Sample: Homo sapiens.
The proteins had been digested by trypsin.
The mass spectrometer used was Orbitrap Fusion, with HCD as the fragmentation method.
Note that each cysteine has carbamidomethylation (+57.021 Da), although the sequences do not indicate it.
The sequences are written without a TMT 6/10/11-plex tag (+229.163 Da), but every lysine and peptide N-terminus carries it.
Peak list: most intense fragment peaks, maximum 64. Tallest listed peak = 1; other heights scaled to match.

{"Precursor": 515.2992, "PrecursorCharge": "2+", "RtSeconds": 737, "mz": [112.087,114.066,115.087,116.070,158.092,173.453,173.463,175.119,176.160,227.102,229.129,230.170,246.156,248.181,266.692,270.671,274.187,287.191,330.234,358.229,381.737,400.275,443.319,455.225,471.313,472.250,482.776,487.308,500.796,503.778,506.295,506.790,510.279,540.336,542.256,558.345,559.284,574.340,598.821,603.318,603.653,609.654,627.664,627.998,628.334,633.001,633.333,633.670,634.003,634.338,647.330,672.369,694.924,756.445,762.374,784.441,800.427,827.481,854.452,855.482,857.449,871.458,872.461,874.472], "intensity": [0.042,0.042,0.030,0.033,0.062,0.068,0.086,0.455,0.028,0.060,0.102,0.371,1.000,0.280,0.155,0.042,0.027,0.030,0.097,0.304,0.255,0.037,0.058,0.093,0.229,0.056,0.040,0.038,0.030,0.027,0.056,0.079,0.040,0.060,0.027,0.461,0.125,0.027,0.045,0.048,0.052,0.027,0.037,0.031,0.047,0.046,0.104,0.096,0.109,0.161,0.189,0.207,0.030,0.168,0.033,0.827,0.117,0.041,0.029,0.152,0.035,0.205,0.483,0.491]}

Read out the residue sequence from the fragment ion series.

Charge 2+ and m/z 515.2992 put the neutral mass of the precursor at 1028.584 Da.

Starting from water plus a proton (19.018), the y series reads from the C-terminus:
y1 175.119: +156.101 = R
y2 246.156: +71.037 = A
y4 472.250: +226.094 = a mass that would fit E + P
y5 559.284: +87.034 = S
y6 672.369: +113.085 = L/I
From the last y ion to the whole peptide (MH+): 357.22 = Q with the terminal +229.16

b series, N-terminal end first, starting from the mass of a proton (1.007):
b1 358.229: +357.222 = Q with the terminal +229.16
b2 471.313: +113.084 = L/I
b3 558.345: +87.032 = S
b5 784.441: +226.096 = a mass that would fit E + P
b6 855.482: +71.041 = A
Whole peptide (MH+, less water) minus the last b ion: 156.10 = R

Reading, N- to C-terminus: QLS<gap 226.096>AR (unresolved stretches are given as masses). L is written for L/I.

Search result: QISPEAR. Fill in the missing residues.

226.096 = PE (calculated 226.095)
The peptide's calculated mass is 1028.582 Da.

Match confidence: highly likely
Ion assignments: 112.087 -> imm. R-NH3, 158.092 -> y1-NH3, 175.119 -> y1, 227.102 -> PE internal, 229.129 -> y2-NH3, 230.170 -> cleaved tag, 246.156 -> y2, 330.234 -> a1, 358.229 -> b1, 443.319 -> a2, 455.225 -> y4-NH3, 471.313 -> b2, 472.250 -> y4, 506.295 -> precursor-H2O 2+, 506.790 -> precursor-NH3 2+, 540.336 -> b3-H2O, 542.256 -> y5-NH3, 558.345 -> b3, 559.284 -> y5, 672.369 -> y6, 756.445 -> a5, 784.441 -> b5, 827.481 -> a6, 855.482 -> b6